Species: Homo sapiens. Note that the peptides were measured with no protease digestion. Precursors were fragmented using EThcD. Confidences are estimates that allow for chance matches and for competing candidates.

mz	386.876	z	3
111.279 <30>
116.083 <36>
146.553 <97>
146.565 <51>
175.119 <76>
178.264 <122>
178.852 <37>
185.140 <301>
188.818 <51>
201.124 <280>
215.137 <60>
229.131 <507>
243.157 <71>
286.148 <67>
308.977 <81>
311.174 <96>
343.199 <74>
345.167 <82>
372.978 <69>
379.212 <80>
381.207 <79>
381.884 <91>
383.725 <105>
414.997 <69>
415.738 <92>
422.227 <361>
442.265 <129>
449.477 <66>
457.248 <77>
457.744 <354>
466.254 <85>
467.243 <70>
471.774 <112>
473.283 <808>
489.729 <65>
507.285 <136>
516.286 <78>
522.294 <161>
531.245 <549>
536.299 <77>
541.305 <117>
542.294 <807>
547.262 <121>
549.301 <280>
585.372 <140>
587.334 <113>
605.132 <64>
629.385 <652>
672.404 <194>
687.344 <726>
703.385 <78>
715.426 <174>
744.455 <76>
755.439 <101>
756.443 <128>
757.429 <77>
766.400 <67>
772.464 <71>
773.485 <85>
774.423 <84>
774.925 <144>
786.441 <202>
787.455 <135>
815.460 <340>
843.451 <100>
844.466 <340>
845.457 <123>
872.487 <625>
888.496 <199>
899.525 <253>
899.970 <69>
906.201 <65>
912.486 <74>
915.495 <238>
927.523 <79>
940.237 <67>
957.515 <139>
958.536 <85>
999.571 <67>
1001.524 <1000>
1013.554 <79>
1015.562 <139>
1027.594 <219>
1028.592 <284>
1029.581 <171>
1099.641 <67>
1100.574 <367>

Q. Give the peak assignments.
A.
175.119,y1
201.124,a2
286.148,y2-H2O
345.167,z3
381.207,p-NH3 3+
422.227,z6 2+
457.248,y7-NH3 2+
457.744,z7 2+
473.283,c4
507.285,z8 2+
531.245,z4
547.262,y4
629.385,c5
687.344,z5
815.460,c6
843.451,z6
872.487,c7
912.486,y7-H2O
915.495,z7+H
1001.524,c8
1013.554,z8
1029.581,y8

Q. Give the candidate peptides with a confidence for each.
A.
  EVARRWGER - very strong, 99%

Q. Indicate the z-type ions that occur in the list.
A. z3, z4, z5, z6, z7 and z8.

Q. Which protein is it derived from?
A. Friend leukemia integration 1 transcription factor (FLI1, Q01543), residues 316 to 324; it is shared, with other genes numbering 2.

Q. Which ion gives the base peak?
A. m/z 1001.524 is labelled c8, which refers to the first 8 residues (EVARRWGE), charge 1+.